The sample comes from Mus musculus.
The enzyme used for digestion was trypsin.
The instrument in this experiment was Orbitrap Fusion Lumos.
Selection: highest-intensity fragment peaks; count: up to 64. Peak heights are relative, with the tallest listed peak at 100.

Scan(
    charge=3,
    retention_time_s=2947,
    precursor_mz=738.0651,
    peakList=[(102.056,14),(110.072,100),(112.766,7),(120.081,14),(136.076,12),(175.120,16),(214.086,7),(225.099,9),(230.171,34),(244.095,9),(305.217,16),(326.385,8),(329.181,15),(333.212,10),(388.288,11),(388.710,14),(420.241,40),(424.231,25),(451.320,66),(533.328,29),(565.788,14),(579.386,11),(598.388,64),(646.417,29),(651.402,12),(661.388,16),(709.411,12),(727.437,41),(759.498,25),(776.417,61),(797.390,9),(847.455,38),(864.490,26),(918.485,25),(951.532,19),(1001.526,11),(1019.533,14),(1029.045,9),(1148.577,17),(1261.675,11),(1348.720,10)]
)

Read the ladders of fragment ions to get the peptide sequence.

The 3+ precursor ion, m/z 738.0651, has neutral mass 2211.173 Da.

Here is the y series, read from the C-terminus and starting from water plus a proton (19.018):
y1 451.320: +432.302 = K(+304.21)
y2 598.388: +147.068 = F
y3 727.437: +129.049 = E
y4 864.490: +137.053 = H
y5 951.532: +87.042 = S
From the final y ion to the whole peptide (MH+): 1260.65 = a stretch that the mass alone does not identify

Take a proton (1.007) as the start and read the b series from the N-terminus:
b1 420.241: +419.234 = D with the terminal +304.21
b2 533.328: +113.087 = L/I
b3 661.388: +128.060 = Q
b4 776.417: +115.029 = D
b5 847.455: +71.038 = A
b6 918.485: +71.030 = A
b7 1019.533: +101.048 = T
b8 1148.577: +129.044 = E
b9 1261.675: +113.098 = L/I

Match = (+304.21)-DLQDAATELSHEFK(+304.21), mass (calc.) = 2211.167 Da. The steps do not tell L from I, so the letters chosen there are not shown by the ladders.

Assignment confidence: firm
Annotation: 451.32 = y1; 598.39 = y2; 727.44 = y3; 864.49 = y4; 951.53 = y5; 420.24 = b1; 533.33 = b2; 661.39 = b3; 776.42 = b4; 847.46 = b5; 918.49 = b6; 1019.53 = b7; 1148.58 = b8; 1261.68 = b9; 709.41 = y3-H2O; 424.23 = y4-NH3++; 1348.72 = y9-NH3; 1001.53 = b7-H2O; 225.10 = internal SH; 244.10 = internal QD; 102.06 = immonium E; 110.07 = immonium H; 120.08 = immonium F; 305.22 = whole tag